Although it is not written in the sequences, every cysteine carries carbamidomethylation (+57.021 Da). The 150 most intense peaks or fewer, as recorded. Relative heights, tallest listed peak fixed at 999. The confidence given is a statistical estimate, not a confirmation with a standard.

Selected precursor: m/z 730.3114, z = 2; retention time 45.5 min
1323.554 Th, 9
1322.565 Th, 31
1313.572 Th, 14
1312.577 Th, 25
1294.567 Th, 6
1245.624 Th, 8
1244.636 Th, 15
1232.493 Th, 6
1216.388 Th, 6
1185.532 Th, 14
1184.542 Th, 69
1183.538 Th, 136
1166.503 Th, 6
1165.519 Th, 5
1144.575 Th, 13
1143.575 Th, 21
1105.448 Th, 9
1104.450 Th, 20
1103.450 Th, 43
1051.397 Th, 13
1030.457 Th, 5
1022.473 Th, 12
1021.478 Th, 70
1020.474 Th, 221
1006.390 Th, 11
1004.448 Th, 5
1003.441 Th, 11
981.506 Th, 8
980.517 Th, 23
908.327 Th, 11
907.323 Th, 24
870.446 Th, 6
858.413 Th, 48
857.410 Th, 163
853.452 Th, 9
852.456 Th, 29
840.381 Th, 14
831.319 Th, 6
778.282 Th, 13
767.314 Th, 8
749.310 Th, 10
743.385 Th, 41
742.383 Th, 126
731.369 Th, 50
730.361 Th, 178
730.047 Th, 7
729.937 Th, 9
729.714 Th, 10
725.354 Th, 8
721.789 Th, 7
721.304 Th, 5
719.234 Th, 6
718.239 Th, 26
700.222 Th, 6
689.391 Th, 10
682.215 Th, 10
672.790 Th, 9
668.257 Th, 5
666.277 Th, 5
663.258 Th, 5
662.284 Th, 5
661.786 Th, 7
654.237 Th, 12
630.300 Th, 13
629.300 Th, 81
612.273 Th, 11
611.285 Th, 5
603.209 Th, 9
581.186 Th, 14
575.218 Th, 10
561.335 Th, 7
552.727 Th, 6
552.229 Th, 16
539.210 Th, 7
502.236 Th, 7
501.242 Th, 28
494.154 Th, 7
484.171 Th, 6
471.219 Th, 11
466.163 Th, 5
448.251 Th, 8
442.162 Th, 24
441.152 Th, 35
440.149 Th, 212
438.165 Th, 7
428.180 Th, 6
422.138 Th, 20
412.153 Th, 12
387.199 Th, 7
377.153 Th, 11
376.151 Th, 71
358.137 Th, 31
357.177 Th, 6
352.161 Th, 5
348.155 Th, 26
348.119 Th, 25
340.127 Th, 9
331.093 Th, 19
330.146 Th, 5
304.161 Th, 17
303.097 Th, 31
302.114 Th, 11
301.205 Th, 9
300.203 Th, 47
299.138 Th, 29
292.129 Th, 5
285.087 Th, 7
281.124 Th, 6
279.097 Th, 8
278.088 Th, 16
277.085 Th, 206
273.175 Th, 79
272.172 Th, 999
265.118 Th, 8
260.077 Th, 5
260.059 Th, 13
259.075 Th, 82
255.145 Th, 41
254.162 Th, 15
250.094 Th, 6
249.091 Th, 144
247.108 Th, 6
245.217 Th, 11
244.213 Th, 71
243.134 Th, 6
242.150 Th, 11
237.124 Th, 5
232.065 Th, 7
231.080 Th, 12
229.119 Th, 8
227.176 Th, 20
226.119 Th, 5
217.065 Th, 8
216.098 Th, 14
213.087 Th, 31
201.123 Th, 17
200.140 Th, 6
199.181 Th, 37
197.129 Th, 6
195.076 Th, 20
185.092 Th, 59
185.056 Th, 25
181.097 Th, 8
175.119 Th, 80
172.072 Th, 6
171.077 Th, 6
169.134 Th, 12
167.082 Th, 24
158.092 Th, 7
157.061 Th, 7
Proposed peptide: M(ox)EYYDLQNDPR (confidence 99%)
Modified residues: oxidation on M1; Error: -0.2 ppm; Matched intensity: 70%; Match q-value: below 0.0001; Protein match: Gelsolin repeat protein, putative (EHI_009570, C4LZ32); Organism: Entamoeba histolytica
Peak assignments: y(1)-NH3 = 158.092; y(1) = 175.119; internal DL-CO = 201.123; b(2)-CH4SO = 213.087; internal DL = 229.119; internal LQ = 242.150; a(2) = 249.091; a(2) M+1 = 250.094; y(2)-H2O = 254.162; y(2)-NH3 = 255.145; b(2)-H2O = 259.075; b(2)-H2O M+1 = 260.077; y(2) = 272.172; y(2) M+1 = 273.175; b(2) = 277.085; b(2) M+1 = 278.088; internal YD = 279.097; internal DLQ = 357.177; internal QND = 358.137; b(3)-CH4SO = 376.151; b(3)-CH4SO M+1 = 377.153; y(3) = 387.199; a(3) = 412.153; b(3)-H2O = 422.138; b(3) = 440.149; b(3) M+1 = 441.152; internal YYD = 442.162; internal DLQN = 471.219; y(4) = 501.242; b(4)-CH4SO = 539.210; a(4) = 575.218; b(4) = 603.209; y(5)-H2O = 611.285; y(5)-NH3 = 612.273; y(5) = 629.300; y(5) M+1 = 630.300; b(5)-CH4SO = 654.237; b(5)-H2O = 700.222; b(5) = 718.239; p-H2O^2 = 721.304; y(6)-NH3 = 725.354; y(6) = 742.383; y(6) M+1 = 743.385; b(6) = 831.319; y(7)-NH3 = 840.381; y(7) = 857.410; y(7) M+1 = 858.413; y(8)-NH3 = 1003.441; y(8)-NH3 M+1 = 1004.448; y(8) = 1020.474; y(8) M+1 = 1021.478; y(8) M+2 = 1022.473; y(9)-H2O = 1165.519; y(9)-NH3 = 1166.503; y(9) = 1183.538; y(9) M+1 = 1184.542; y(10)-H2O = 1294.567; y(10) = 1312.577; y(10) M+1 = 1313.572
Probably co-isolated: LLEPVEDDEDER, 2+, precursor 729.83. Ions: b(2) = 227.176; y(2) = 304.161; y(5) = 663.258; y(6) = 778.282; y(7) = 907.323; y(8) = 1006.390; y(9) = 1103.450; y(10) = 1232.493

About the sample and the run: Material from Entamoeba histolytica HM-1:IMSS was analysed. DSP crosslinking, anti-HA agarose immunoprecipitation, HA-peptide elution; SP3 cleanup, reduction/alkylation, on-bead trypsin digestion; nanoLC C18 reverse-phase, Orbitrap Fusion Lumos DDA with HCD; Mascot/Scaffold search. Sample details: strain: HM-1:IMSS; material: trophozoites; genotype: empty vector (pEhEx-HA mock); treatment: DSP crosslinking; medium: BIS medium; extract: anti-HA co-immunoprecipitation eluate. Digestion protease: trypsin. Instrument of acquisition: Orbitrap Fusion Lumos.